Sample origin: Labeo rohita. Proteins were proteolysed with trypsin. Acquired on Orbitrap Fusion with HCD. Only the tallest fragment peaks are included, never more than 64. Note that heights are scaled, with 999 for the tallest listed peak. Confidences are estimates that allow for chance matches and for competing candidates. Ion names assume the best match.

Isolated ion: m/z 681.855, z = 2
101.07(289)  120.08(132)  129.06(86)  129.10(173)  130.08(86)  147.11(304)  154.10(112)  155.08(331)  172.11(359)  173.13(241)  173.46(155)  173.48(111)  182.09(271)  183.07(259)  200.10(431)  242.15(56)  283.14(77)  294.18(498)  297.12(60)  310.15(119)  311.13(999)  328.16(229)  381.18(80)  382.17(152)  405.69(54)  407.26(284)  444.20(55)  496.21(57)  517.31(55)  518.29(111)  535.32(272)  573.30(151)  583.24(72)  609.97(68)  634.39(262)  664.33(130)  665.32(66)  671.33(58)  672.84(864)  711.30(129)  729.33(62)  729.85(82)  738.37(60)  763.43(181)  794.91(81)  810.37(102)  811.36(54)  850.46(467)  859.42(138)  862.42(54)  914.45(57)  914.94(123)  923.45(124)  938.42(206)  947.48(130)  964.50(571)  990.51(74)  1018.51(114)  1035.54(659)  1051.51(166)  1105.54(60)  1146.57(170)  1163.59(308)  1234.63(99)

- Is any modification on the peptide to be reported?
  No, none to report.

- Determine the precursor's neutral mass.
  Result 1361.695 Da; calc: (m/z − 1.00728) × 2.

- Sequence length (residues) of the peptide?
  12 residues.

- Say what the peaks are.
  311.13 b3-NH3+, 672.84 precursor-H2O++, 1035.54 y9+, 964.50 y8+, 294.18 y2+, 850.46 y7+, 200.10 b2+, 172.11 a2+, 1163.59 y10+, 147.11 y1+, 101.07 a1+, 407.26 y3+, 535.32 y4+, 182.09 b2-H2O+, 634.39 y5+, 183.07 b2-NH3+, 328.16 b3+, 938.42 b9-H2O+, 763.43 y6+, 129.10 y1-H2O+, 1146.57 y10-NH3+, 1051.51 b10-H2O+, 382.17 b4-NH3+, 573.30 y10-H2O++, 120.08 imm(F), 947.48 y8-NH3+, 711.30 b7-H2O+, 310.15 b3-H2O+, 1018.51 y9-NH3+, 518.29 y4-NH3+, 810.37 b8-H2O+, 1234.63 y11+, 130.08 y1-NH3+, 381.18 b4-H2O+, 583.24 b6-NH3+, 496.21 b5-NH3+, 242.15 QL internal, 517.31 y4-H2O+, 444.20 SEVQ internal

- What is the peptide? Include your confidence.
  QAQANSEVQLFK (very strong)

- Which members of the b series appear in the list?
  b2 and b3.

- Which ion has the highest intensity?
  The peak at m/z 311.13 is assigned to b3-NH3+, which represents the first 3 residues (QAQ), charge 1+ after loss of ammonia.

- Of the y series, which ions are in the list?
  y1, y2, y3, y4, y5, y6, y7, y8, y9, y10 and y11.